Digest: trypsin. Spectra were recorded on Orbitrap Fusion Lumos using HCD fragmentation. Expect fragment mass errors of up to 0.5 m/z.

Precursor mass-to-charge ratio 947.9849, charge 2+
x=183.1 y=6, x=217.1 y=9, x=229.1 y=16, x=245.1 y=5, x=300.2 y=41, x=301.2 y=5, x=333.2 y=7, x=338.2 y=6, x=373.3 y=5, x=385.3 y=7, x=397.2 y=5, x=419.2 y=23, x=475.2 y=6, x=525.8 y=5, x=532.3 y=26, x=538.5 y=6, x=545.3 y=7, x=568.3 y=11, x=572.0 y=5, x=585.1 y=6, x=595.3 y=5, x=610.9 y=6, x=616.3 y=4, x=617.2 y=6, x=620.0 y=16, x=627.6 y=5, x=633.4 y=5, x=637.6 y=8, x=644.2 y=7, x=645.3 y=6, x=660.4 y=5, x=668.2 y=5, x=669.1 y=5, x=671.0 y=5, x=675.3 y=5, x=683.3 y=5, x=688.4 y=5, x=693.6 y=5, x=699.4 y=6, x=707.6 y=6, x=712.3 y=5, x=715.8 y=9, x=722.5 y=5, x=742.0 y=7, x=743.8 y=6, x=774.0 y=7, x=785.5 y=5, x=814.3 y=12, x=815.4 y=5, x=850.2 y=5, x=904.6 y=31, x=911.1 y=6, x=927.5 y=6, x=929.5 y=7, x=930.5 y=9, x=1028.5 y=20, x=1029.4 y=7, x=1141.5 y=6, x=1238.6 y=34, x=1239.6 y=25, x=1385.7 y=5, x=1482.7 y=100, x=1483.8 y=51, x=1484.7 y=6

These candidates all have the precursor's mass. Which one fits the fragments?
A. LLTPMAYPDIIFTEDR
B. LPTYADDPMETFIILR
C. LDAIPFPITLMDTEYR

Final answer: C, LDAIPFPITLMDTEYR. How many b and y ions match? 2 for A, 2 for B and 15 for C.

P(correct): 99%
Assignments: 229.1 [b2], 300.2 [b3], 338.2 [y2], 385.3 [a4], 568.3 [y4], 620.0 [y10(2+)], 683.3 [y5], 742.0 [y12(2+)], 814.3 [y6], 815.4 [y6 M+1], 927.5 [y7], 1028.5 [y8], 1029.4 [y8 M+1], 1141.5 [y9], 1238.6 [y10], 1239.6 [y10 M+1], 1385.7 [y11], 1482.7 [y12], 1483.8 [y12 M+1]